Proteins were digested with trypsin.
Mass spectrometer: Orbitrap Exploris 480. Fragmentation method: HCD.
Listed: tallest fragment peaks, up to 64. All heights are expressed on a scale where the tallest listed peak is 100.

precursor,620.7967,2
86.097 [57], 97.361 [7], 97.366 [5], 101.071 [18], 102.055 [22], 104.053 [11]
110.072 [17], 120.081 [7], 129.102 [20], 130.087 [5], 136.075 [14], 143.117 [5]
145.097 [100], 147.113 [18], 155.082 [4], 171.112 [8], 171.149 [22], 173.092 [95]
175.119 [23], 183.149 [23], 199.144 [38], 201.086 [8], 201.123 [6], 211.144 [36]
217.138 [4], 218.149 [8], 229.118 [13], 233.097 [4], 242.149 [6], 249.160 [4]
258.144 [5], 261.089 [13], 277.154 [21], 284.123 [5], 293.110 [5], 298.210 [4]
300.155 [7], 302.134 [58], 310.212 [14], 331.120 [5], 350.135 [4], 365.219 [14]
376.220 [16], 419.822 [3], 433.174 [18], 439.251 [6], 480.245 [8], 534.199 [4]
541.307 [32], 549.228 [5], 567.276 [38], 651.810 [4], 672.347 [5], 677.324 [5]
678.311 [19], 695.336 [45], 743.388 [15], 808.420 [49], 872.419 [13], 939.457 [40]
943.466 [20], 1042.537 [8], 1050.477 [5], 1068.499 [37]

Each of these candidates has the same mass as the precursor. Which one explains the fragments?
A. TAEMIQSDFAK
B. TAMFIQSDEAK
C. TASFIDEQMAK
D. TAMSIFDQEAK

TAEMIQSDFAK, option A. Matching the b and y ions to the spectrum gives 12 for A, 4 for B, 4 for C and 4 for D.

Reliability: confident
Ions assigned: 86.10: imm(L/I), 101.07: imm(Q), 102.06: imm(E), 104.05: imm(M), 120.08: imm(F), 129.10: y1-H2O, 130.09: y1-NH3, 145.10: a2, 147.11: y1, 155.08: b2-H2O, 173.09: b2, 201.09: int. AE, 201.12: y2-NH3, 218.15: y2, 233.10: int. EM-CO, 242.15: int. IQ, 261.09: int. EM, 284.12: b3-H2O, 302.13: b3, 350.14: int. SDF, 365.22: y3, 433.17: b4, 480.25: y4, 567.28: y5, 677.32: y6-H2O, 678.31: y6-NH3, 695.34: y6, 808.42: y7, 939.46: y8, 1068.50: y9